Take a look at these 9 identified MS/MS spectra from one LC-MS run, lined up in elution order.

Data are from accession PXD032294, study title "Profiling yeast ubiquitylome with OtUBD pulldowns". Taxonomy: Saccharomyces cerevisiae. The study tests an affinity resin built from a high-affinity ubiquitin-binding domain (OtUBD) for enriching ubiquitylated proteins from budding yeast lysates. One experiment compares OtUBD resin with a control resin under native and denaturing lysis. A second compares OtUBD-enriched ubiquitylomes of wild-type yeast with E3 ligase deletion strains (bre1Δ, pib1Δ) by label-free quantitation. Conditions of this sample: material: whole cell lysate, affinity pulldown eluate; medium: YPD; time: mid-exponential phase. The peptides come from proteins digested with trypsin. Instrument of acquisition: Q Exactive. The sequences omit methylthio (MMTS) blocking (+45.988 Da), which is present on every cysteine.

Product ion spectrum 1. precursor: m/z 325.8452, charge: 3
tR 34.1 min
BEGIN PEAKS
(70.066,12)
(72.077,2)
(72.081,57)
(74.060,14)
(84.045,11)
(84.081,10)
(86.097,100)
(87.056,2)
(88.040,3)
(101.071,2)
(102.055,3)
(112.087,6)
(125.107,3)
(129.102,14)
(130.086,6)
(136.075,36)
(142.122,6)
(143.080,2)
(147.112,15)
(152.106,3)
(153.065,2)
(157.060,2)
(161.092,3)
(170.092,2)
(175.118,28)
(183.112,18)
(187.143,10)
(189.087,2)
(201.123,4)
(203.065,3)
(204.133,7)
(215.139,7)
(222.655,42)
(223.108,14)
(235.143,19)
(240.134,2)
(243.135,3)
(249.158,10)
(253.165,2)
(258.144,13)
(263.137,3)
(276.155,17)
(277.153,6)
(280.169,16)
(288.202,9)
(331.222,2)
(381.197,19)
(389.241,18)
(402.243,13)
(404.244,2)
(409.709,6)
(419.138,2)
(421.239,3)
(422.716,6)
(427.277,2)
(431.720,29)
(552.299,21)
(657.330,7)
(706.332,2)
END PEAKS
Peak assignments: 175.118: y(1) +R | 331.222: y(2) +R | 222.655: y(3)++ +I | 280.169: y(4)++ +D | 381.197: y(6)++ +SD | 431.720: y(7)++ +T | 215.139: b(2) +LT | 427.277: y(3)-NH3 | 657.330: y(5)-NH3 | 422.716: y(7)-H2O++ | 187.143: a(2) | 419.138: TSDD internal | 74.060: Imm-T | 86.097: Imm-L/I | 88.040: Imm-D | 112.087: Imm-R-NH3
Peptide: LTSDDIRR
Match confidence: 0.99
Modifications: none
Calculated mass: 974.5145 Da
Bonds covered: 6 of 7
Protein: Pyruvate carboxylase 2 (PYC2, P32327)
Location: 917-924

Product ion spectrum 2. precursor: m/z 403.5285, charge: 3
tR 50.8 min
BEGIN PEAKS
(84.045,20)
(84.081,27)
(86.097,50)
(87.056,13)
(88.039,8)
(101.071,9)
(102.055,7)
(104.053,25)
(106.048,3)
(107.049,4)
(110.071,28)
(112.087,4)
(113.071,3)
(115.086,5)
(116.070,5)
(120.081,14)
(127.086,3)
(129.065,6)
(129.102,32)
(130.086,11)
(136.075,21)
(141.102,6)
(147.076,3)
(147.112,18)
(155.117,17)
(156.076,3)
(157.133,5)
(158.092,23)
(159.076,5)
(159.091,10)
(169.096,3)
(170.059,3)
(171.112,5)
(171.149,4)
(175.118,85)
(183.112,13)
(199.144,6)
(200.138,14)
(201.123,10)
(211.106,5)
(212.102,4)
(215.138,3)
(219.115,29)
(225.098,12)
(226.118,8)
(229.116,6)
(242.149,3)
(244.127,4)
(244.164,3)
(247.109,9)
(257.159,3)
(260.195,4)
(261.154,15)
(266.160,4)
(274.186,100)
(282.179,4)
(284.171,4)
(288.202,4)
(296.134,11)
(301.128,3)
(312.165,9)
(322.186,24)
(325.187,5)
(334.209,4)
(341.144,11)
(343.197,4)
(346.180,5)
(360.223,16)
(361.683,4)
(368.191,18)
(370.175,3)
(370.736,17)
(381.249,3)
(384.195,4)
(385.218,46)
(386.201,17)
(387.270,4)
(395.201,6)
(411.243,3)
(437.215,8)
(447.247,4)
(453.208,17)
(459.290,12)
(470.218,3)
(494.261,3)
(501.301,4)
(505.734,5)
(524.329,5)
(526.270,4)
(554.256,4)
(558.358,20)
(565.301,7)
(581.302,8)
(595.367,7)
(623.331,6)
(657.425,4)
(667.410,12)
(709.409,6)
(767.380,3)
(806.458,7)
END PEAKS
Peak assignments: 175.118: y(1) +R | 453.208: y(3) +YD | 581.302: y(4) +K | 767.380: y(5) +W | 384.195: y(5)++ | 470.218: y(7)++ +GD | 505.734: y(8)++ +A | 158.092: y(1)-NH3 | 370.175: b(7)-NH3++ | 171.112: a(2) | 242.149: a(3) | 84.081: Imm-K-NH3 | 88.039: Imm-D | 112.087: Imm-R-NH3 | 136.075: Imm-Y | 159.091: Imm-W
Peptide: TPAGDWKYDR
Match confidence: 0.99
Modifications: none
Calculated mass: 1207.5622 Da
Bonds covered: 6 of 9
Protein: Fatty acid synthase subunit alpha (FAS2, P19097)
Location: 644-653
Apparently also in the isolation window: NLSSPNAHVIR (3+, m/z 403.22): 288.202: y(2) | 387.270: y(3) | 524.329: y(4) | 595.367: y(5) | 709.409: y(6) | 806.458: y(7)

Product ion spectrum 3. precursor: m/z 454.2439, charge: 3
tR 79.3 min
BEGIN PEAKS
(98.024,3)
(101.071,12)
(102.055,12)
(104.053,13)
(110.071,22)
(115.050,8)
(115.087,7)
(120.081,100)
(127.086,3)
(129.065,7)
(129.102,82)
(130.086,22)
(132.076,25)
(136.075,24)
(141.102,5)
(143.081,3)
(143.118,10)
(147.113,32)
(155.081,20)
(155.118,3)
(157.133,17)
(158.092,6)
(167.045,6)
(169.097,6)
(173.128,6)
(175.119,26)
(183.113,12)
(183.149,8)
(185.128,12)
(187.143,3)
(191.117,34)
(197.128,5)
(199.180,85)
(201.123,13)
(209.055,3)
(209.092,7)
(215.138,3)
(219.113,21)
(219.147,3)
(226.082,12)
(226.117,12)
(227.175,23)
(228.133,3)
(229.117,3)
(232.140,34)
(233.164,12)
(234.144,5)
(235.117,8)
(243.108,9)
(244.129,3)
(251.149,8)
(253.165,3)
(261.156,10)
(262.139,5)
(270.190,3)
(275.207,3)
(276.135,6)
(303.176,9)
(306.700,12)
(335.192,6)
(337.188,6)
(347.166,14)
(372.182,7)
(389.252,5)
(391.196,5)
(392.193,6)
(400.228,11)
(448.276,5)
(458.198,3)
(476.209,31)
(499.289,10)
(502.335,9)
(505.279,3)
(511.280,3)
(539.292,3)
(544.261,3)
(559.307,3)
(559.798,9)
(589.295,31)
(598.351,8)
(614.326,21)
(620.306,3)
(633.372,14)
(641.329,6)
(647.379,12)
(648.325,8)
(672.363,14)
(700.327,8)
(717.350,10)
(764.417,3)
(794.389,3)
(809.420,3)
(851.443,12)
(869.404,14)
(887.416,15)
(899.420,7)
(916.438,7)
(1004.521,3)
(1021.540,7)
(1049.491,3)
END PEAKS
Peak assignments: 147.113: y(1) +K | 275.207: y(2) +K | 389.252: y(3) +N | 502.335: y(4) +L | 633.372: y(5) +M | 764.417: y(6) +M | 851.443: y(7) +S | 1021.540: y(9) +GL | 511.280: y(9)++ | 559.798: y(10)++ +P | 243.108: b(2) +NQ | 129.102: y(1)-H2O | 130.086: y(1)-NH3 | 1004.521: y(9)-NH3 | 226.082: b(2)-NH3 | 101.071: Imm-Q | 104.053: Imm-M
Peptide: NQPGLSMMLNKK
Match confidence: 0.90
Modifications: none
Calculated mass: 1359.7003 Da
Bonds covered: 9 of 11
Protein: Ribosome biogenesis protein MAK21 (MAK21, Q12176)
Location: 346-357

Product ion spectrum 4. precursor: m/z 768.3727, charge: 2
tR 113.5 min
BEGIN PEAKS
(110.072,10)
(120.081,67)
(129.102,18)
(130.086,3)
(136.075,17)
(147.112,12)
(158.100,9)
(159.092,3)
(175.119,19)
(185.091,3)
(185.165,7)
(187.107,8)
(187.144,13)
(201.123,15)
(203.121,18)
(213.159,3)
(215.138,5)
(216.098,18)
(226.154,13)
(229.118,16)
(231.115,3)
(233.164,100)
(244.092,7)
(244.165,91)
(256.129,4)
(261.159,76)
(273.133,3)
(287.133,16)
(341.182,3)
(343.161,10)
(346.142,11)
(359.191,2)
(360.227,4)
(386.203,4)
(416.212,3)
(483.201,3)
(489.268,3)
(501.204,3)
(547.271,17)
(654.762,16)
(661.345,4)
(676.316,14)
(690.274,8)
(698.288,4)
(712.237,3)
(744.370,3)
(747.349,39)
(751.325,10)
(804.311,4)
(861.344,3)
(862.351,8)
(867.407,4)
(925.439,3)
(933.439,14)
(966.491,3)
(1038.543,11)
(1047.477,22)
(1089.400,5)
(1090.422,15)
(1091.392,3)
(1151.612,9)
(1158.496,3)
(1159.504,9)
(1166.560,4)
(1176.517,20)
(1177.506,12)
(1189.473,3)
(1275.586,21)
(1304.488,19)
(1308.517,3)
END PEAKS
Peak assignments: 147.112: y(1) +K | 244.165: y(2) +P | 359.191: y(3) +D | 547.271: y(5) +ST | 676.316: y(6) +E | 747.349: y(7) +A | 933.439: y(8) +W | 1047.477: y(9) +N | 1176.517: y(10) +E | 1275.586: y(11) +V | 261.159: b(2) +FL | 360.227: b(3) +V | 489.268: b(4) +E | 129.102: y(1)-H2O | 130.086: y(1)-NH3 | 226.154: y(2)-H2O | 341.182: y(3)-H2O | 1158.496: y(10)-H2O | 1159.504: y(10)-NH3 | 233.164: a(2) | 185.165: LV-CO internal | 201.123: VE-CO internal | 213.159: LV internal | 216.098: EN-CO internal | 229.118: VE internal | 244.092: EN internal | 343.161: VEN internal | 501.204: ENWA internal | 120.081: Imm-F | 159.092: Imm-W
Peptide: FLVENWAESTDPK
Match confidence: 0.99
Modifications: none
Calculated mass: 1534.7304 Da
Bonds covered: 10 of 12
Protein: tRNA (uracil-O(2)-)-methyltransferase (TRM44, Q02648)
Location: 277-289

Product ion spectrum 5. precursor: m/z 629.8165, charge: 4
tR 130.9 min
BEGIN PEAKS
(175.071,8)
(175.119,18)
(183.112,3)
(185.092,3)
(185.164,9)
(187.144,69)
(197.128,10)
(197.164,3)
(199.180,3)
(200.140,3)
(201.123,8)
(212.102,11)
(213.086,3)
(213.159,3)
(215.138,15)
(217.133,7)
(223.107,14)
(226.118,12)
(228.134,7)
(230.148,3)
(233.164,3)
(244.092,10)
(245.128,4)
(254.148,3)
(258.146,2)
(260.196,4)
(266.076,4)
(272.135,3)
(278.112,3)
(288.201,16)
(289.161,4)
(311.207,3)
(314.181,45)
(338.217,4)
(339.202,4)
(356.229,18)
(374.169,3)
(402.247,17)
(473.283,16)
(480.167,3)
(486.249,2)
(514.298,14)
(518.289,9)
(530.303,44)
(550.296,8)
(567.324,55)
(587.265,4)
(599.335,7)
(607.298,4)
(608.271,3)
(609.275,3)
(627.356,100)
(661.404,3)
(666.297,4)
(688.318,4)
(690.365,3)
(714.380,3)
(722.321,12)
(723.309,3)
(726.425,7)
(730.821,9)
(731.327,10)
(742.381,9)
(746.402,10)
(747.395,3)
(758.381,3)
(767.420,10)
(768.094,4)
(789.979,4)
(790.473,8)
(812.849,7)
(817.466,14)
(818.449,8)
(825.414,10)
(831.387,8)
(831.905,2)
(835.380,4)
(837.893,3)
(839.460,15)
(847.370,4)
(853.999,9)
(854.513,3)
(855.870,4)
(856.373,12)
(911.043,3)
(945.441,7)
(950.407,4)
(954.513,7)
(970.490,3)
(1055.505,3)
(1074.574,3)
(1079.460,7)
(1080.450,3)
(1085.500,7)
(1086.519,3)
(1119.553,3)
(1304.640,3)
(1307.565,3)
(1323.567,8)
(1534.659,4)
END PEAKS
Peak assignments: 175.119: y(1) +R | 289.161: y(2) +N | 402.247: y(3) +I | 473.283: y(4) +A | 530.303: y(5) +G | 627.356: y(6) +P | 314.181: y(6)++ | 742.381: y(7) +D | 970.490: y(9) +DI | 356.229: b(3) +KNI | 567.324: b(5) +PN | 1055.505: b(9) | 831.387: b(14)++ | 945.441: b(16)++ +ID | 272.135: y(2)-NH3 | 226.118: b(2)-NH3 | 338.217: b(3)-H2O | 339.202: b(3)-NH3 | 550.296: b(5)-NH3 | 185.092: DP-CO internal | 200.140: NI-CO internal | 212.102: PN internal | 213.086: DP internal | 217.133: PF-CO internal | 228.134: NI internal | 230.148: TK internal | 245.128: PF internal | 374.169: PFE internal
Peptide: KNIPNPFEDFTKDDIDPGAINR
Match confidence: 0.99
Modifications: none
Calculated mass: 2515.2343 Da
Bonds covered: 12 of 21
Protein: Phospholipid-transporting ATPase DNF1 (DNF1, P32660)
Location: 142-163

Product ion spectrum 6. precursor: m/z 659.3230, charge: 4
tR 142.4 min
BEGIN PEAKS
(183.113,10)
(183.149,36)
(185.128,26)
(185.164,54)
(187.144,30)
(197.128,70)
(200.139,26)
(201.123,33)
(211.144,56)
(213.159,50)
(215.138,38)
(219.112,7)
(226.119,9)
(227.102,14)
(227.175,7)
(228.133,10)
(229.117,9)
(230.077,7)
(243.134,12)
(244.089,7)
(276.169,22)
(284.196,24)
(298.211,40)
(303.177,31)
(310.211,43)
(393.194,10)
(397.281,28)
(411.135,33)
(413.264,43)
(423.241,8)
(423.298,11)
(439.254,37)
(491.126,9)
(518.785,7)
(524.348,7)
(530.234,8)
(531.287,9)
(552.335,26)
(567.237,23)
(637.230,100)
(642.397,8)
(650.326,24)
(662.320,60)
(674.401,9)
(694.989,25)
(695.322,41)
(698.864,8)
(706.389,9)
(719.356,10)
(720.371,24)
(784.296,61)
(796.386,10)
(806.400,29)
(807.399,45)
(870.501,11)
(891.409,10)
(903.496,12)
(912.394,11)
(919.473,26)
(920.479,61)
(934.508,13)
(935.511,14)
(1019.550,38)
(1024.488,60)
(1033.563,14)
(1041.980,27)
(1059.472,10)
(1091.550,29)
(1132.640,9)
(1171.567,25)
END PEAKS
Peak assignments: 411.135: y(3) +CDK | 637.230: y(5) +PE | 784.296: y(6) +F | 912.394: y(7) +K | 1059.472: y(8) +F | 530.234: y(8)++ | 1041.980: y(17)++ | 694.989: y(17)+++ | 211.144: b(2) +LP | 310.211: b(3) +V | 423.298: b(4) +L | 552.335: b(5) +E | 183.149: a(2) | 423.241: FKF internal | 439.254: PVLE internal | 491.126: PECD internal | 567.237: PPEQD internal | 695.322: y(17)+++ isotope
Peptide: LPVLEPPEQDKTIDFKFPECDK
Match confidence: 0.90
Modifications: only the fixed ones
Calculated mass: 2633.2757 Da
Bonds covered: 9 of 21
Protein: Protein GCN20 (GCN20, P43535)
Location: 505-526

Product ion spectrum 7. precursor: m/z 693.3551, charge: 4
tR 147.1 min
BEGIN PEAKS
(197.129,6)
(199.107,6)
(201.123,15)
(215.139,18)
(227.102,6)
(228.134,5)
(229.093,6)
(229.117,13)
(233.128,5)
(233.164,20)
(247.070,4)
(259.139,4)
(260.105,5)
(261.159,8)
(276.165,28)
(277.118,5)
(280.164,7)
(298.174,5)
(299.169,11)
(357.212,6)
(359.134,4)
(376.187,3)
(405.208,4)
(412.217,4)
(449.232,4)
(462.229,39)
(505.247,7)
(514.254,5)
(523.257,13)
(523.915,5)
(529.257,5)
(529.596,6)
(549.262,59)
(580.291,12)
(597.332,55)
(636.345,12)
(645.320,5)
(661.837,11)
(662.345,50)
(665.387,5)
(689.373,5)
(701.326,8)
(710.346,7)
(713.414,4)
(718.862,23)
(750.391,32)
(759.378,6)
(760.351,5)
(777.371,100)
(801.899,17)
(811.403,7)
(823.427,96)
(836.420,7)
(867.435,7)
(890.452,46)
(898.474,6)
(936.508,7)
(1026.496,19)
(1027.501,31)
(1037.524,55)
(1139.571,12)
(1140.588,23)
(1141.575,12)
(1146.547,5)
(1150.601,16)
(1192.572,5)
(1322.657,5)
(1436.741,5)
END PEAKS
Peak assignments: 276.165: y(2) +TR | 405.208: y(3) +E | 462.229: y(4) +G | 549.262: y(5) +S | 662.345: y(6) +L | 777.371: y(7) +D | 890.452: y(8) +I | 1037.524: y(9) +F | 1150.601: y(10) +L | 357.212: b(3) +KID | 713.414: b(6) +KID | 1322.657: b(11) | 661.837: b(11)++ | 718.862: b(12)++ +N | 867.435: b(15)++ +PSL | 259.139: y(2)-NH3 | 645.320: y(6)-NH3 | 760.351: y(7)-NH3 | 710.346: b(12)-NH3++ | 801.899: b(14)-H2O++ | 201.123: SL internal | 229.093: NN internal | 229.117: ID internal | 233.164: LF-CO internal | 261.159: LF internal | 280.164: PSL-H2O internal | 298.174: PSL internal | 376.187: FID internal | 412.217: NPSL internal
Peptide: KIDKIDANYFNNPSLFIDLSGETR
Match confidence: 0.99
Modifications: none
Calculated mass: 2769.3974 Da
Bonds covered: 13 of 23
Protein: E4 ubiquitin-protein ligase UFD2 (UFD2, P54860)
Location: 333-356

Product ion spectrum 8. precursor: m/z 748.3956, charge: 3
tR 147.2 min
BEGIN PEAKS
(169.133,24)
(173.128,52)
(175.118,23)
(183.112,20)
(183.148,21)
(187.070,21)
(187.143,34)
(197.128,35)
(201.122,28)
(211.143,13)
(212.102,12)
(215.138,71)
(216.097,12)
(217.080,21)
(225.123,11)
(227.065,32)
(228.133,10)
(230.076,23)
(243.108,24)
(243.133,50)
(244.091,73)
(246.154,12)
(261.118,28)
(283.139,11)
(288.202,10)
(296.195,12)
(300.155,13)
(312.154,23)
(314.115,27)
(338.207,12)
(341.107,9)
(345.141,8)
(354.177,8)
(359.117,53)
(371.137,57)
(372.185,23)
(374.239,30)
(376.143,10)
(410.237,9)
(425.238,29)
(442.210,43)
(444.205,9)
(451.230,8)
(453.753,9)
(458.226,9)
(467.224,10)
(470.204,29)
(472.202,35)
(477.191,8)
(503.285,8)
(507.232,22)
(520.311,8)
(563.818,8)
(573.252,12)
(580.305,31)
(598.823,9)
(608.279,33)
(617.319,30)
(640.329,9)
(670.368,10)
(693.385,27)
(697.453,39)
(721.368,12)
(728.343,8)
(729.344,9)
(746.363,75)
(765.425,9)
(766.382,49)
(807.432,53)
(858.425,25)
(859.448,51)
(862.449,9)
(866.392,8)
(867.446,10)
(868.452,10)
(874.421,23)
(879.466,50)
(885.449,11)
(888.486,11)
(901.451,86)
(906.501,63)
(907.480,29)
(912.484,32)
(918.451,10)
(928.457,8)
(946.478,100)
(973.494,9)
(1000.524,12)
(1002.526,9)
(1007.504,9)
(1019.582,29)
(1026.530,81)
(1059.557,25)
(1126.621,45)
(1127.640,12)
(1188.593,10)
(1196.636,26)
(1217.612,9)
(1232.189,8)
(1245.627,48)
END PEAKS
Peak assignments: 374.239: y(3) +NLK | 503.285: y(4) +E | 617.319: y(5) +N | 746.363: y(6) +E | 859.448: y(7) +I | 946.478: y(8) +S | 1059.557: y(9) +L | 1188.593: y(10) +E | 1245.627: y(11) +G | 243.133: b(2) +EL | 670.368: b(6) | 885.449: b(8) +SQ | 300.155: y(5)-H2O++ | 728.343: y(6)-H2O | 729.344: y(6)-NH3 | 928.457: y(8)-H2O | 225.123: b(2)-H2O | 338.207: b(3)-H2O | 425.238: b(4)-H2O | 867.446: b(8)-H2O | 868.452: b(8)-NH3 | 215.138: a(2) | 444.205: SIEN internal
Peptide: ELLSLNSQIGELSIENENLK
Match confidence: 0.99
Modifications: none
Calculated mass: 2242.1693 Da
Bonds covered: 12 of 19
Protein: Protein SPA2 (SPA2, P23201)
Location: 351-370

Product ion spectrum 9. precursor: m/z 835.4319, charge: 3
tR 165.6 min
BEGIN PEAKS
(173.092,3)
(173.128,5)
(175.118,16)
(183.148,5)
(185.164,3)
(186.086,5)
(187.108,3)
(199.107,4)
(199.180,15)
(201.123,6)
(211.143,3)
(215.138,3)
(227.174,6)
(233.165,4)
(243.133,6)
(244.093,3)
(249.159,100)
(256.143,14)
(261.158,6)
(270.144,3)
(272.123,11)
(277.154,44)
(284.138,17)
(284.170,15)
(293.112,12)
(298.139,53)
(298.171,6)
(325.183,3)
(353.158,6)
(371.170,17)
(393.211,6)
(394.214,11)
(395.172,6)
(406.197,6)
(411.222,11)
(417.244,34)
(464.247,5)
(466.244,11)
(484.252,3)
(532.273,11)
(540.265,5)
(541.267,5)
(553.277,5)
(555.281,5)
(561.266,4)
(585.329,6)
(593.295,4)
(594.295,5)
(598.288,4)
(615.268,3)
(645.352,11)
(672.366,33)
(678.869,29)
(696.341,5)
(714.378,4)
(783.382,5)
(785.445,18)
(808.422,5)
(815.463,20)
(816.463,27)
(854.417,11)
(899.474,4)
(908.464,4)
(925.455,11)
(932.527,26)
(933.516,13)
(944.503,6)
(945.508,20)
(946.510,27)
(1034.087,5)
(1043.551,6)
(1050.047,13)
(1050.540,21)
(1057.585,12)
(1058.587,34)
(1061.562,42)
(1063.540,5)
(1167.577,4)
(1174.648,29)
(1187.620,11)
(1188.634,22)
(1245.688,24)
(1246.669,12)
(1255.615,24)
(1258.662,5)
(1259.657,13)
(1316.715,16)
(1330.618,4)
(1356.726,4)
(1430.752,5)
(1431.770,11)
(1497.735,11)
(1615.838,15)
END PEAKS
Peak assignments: 284.170: y(2) +HK | 585.329: y(5) +STL | 672.366: y(6) +S | 785.445: y(7) +L | 932.527: y(8) +F | 1061.562: y(9) +E | 1174.648: y(10) +I | 1245.688: y(11) +A | 1316.715: y(12) +A | 1430.752: y(13) +N | 1615.838: y(15) +GQ | 808.422: y(15)++ | 1050.047: y(19)++ | 277.154: b(2) +LY | 406.197: b(3) +E | 1330.618: b(12) | 1043.551: y(9)-H2O | 899.474: y(17)-H2O++ | 249.159: a(2) | 353.158: PWS-H2O internal | 371.170: PWS internal | 484.252: PWSI internal | 1050.540: y(19)++ isotope
Peptide: LYEPWSIGQNAAIEFLSSTLHK
Match confidence: 0.99
Modifications: none
Calculated mass: 2503.2747 Da
Bonds covered: 13 of 21
Protein: Cell division control protein 24 (CDC24, P11433)
Location: 365-386